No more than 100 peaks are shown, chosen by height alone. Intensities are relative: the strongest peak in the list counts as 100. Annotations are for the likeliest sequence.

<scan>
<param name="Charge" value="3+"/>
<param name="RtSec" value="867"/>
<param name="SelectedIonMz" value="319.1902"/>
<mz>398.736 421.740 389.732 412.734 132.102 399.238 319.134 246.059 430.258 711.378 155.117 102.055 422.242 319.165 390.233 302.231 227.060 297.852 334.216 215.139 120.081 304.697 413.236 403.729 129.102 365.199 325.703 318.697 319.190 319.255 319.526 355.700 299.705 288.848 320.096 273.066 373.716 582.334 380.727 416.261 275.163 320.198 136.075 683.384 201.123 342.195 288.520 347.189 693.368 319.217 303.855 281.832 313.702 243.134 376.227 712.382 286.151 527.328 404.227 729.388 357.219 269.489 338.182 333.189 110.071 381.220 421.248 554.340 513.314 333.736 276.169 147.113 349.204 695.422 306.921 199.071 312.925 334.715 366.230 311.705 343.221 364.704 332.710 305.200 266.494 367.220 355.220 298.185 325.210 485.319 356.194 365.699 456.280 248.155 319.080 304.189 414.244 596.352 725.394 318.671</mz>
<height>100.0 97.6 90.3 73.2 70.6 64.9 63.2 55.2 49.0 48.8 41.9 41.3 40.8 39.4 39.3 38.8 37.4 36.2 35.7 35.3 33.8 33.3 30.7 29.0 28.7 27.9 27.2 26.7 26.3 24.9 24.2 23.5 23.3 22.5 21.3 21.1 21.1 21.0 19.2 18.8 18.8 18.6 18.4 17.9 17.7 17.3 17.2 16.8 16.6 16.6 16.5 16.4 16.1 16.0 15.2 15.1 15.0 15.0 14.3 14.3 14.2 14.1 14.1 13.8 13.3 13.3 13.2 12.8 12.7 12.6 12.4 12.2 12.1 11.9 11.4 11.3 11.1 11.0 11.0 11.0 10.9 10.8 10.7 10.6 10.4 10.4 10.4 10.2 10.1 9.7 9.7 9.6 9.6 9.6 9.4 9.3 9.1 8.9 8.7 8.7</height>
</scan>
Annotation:
132.102 → y1+
313.702 → y5++
357.219 → y6++
421.740 → y7++
243.134 → b2+
711.378 → b6+
356.194 → b6++
412.734 → b7++
695.422 → y6-H2O+
693.368 → b6-H2O+
347.189 → b6-H2O++
403.729 → b7-H2O++
215.139 → a2+
683.384 → a6+
319.190 → p+++
102.055 → immonium E
319.526 → p+++ 13C
404.227 → b7-H2O++ 13C
413.236 → b7++ 13C
422.242 → y7++ 13C
712.382 → b6+ 13C
Peptide call: LESPRQLL, probability 90%
Modified residues: none
Formula: C42H74N12O13
Precursor neutral mass: 954.549 Da
Residues the ladder does not order: P4-Q6

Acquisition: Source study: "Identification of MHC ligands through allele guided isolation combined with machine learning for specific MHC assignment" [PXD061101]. Sample: Homo sapiens. The sample: strain: LP-1; material: cell line MHC class I immunopeptides; extract: 35% acetonitrile C18 elution. These peptides were analyzed without prior protease digestion. Fragmentation by HCD; spectra measured on Q Exactive.